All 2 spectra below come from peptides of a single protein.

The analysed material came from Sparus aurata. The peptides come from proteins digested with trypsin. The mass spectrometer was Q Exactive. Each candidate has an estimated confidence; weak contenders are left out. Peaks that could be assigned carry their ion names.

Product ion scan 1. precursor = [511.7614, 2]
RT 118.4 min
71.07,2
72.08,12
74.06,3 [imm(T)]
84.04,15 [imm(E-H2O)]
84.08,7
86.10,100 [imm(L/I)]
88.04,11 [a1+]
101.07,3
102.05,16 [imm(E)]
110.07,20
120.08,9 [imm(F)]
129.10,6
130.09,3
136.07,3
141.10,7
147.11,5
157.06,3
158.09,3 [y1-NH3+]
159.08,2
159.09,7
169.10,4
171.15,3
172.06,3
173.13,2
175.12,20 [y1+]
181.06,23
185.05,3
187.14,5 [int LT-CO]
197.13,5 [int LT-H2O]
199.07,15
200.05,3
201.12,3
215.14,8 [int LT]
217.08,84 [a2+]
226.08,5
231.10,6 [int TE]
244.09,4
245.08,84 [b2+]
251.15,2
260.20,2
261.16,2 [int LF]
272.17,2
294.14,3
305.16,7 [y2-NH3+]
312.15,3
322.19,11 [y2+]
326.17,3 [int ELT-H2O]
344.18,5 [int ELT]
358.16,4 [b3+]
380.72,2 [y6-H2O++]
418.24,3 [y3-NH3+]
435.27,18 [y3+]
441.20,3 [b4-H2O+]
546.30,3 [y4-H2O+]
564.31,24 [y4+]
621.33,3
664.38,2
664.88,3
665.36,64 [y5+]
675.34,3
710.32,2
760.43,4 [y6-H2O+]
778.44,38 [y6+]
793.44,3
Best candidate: DELTELFR (0.99)

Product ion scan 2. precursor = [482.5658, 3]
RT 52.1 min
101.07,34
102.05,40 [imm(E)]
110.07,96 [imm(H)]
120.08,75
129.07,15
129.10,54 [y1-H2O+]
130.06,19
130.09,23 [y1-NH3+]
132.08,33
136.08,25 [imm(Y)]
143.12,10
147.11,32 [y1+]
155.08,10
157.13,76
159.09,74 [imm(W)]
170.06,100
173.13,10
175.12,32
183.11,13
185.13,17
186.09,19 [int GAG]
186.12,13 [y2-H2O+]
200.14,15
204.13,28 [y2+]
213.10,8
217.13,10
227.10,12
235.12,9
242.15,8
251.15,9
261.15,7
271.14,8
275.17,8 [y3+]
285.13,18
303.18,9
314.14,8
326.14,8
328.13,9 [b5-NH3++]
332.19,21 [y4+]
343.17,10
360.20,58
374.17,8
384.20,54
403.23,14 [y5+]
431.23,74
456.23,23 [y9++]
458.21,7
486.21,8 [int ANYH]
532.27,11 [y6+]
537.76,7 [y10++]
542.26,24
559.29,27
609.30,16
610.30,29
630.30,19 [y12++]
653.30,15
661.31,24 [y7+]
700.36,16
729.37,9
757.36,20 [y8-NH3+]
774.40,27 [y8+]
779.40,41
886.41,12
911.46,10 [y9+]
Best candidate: WANYHLEEAGAGK (0.99)

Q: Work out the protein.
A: Lymphocyte cytosolic protein 1 (L-plastin) (LCP1, A0A671TQQ4).

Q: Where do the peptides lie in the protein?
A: DELTELFR (33-40), WANYHLEEAGAGK (267-279).

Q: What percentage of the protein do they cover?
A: 21/508 residues (4%).